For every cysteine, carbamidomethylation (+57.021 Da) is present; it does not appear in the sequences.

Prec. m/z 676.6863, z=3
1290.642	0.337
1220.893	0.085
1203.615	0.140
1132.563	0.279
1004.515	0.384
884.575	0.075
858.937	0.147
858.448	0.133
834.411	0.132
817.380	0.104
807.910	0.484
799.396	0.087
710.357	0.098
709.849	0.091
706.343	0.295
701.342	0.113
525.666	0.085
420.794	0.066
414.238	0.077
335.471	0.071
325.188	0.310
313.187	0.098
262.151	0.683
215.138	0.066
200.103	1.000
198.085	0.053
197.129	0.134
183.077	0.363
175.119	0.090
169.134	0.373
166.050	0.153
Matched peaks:
m/z 169.134: int. PV-CO
m/z 175.119: y1
m/z 183.077: b2-NH3
m/z 197.129: int. PV
m/z 200.103: b2
m/z 215.138: int. LT
m/z 262.151: y2
m/z 313.187: b3
m/z 325.188: int. PVQ
m/z 414.238: b4
m/z 701.342: y13-NH3^2
m/z 706.343: y6
m/z 709.849: y13^2
m/z 799.396: y15-NH3^2
m/z 807.910: y15^2
m/z 817.380: y7-NH3
m/z 834.411: y7
m/z 858.448: y16^2
m/z 1004.515: y9
m/z 1132.563: y10
m/z 1203.615: y11
m/z 1290.642: y12
Suggested sequence: AQLTPVQSAQGLQSNKDSR
ID confidence: very strong, 99%
Close rivals: none close
Mods: none | Chemical formula: C83H142N28O31 | Calculated monoisotopic mass: 2027.0396 Da | Error: -1.2 ppm | Intensity explained: 87% | Cleavages seen: 12 of 18

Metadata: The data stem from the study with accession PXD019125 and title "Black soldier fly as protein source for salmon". Derived from Salmo salar. Conditions of this sample: material: skin mucus; time: 7 weeks of feeding. Enzymatic digestion was performed using trypsin. The spectra come from Q Exactive, and fragmentation was by HCD.